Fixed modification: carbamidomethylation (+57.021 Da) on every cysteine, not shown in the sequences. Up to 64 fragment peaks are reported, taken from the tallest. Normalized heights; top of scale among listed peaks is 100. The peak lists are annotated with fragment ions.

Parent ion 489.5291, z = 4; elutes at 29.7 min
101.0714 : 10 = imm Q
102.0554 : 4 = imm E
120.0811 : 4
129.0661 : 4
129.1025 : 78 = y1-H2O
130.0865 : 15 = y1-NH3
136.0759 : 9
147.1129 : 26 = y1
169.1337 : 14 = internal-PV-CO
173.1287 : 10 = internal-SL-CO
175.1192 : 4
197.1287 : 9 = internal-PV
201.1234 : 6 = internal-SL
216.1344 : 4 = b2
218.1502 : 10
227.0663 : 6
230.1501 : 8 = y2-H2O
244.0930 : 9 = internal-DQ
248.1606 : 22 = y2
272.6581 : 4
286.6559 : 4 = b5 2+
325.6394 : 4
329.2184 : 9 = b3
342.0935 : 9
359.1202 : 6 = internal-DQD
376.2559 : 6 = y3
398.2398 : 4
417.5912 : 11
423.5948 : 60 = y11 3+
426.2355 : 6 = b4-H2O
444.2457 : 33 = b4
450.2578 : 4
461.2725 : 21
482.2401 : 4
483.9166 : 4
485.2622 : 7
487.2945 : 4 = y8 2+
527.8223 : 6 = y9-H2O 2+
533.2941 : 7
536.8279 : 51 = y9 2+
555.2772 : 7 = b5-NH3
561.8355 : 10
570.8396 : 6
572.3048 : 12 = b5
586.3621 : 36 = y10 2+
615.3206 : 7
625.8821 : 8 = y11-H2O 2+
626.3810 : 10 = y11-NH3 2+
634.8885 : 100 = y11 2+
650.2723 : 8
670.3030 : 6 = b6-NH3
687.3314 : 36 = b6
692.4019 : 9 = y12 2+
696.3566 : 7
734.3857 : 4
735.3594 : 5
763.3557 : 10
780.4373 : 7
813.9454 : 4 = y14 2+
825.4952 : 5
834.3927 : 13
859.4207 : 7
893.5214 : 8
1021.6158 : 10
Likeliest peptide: KSLDQDPVVRAQEIKTK, probability 99%
Modified residues: none; Formula: C84H147N25O28; Error: +1.3 ppm; Bonds covered: 11 of 16; Protein: Heat shock protein 105 kDa (HSPH1, Q92598); Precursor neutral mass: 1954.087 Da

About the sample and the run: Species sampled: Homo sapiens. The sample: strain: K562; material: cytoplasmic fraction; extract: total protein; method: nanoLC-MS/MS Q Exactive Plus, data-dependent. Peptides were generated by digestion with trypsin. Fragmentation | HCD.